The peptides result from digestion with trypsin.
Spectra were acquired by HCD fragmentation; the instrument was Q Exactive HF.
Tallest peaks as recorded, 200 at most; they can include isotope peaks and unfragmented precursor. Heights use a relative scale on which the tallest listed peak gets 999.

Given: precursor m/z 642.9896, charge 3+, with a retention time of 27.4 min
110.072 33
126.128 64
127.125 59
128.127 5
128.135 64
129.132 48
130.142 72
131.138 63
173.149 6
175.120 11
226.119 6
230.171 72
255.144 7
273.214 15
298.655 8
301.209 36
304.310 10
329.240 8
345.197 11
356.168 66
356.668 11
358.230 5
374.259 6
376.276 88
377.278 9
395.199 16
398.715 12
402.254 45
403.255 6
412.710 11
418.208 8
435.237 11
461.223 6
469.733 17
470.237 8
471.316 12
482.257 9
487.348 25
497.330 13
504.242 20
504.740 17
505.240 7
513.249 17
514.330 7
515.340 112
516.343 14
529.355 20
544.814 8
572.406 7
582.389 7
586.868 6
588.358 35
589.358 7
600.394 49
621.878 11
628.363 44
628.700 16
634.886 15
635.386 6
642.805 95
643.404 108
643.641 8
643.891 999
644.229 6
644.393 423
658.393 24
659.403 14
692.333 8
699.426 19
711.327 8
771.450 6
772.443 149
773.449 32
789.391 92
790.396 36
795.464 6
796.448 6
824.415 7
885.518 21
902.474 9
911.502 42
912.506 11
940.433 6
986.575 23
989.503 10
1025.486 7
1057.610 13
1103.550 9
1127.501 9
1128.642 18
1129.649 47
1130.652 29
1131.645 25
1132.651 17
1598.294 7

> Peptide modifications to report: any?
Yes. The peptide carries the following: a TMT 6/10/11-plex tag on the N-terminus and deamidation on N1.

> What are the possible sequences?
(tmt)-N(deam)HNDLNSLPQEPYR, 99%

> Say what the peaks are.
H immonium = 110.07, reporter = 126.13, reporter = 127.13, reporter = 128.13, reporter = 128.14, reporter = 129.13, reporter = 130.14, reporter = 131.14, y1 = 175.12, whole tag = 230.17, b3(2+) = 298.66, b1 = 345.20, b4(2+) = 356.17, b4(2+) iso1 = 356.67, y6(2+) = 395.20, b5(2+) = 412.71, y3-NH3 = 418.21, y3 = 435.24, b6-NH3(2+) = 461.22, b6(2+) = 469.73, b6(2+) iso1 = 470.24, b2 = 482.26, b7-H2O(2+) = 504.24, b7-H2O(2+) iso1 = 504.74, b7-H2O(2+) iso2 = 505.24, b7(2+) = 513.25, y5 = 692.33, b4 = 711.33, y6 = 789.39, y6 iso1 = 790.40, b5 = 824.42, y7 = 902.47, y8 = 989.50, b7 = 1025.49, y9 = 1103.55

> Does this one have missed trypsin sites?
None.

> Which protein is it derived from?
Lysosomal alpha-glucosidase (Gaa, Q6P7A9), residues 673 to 686.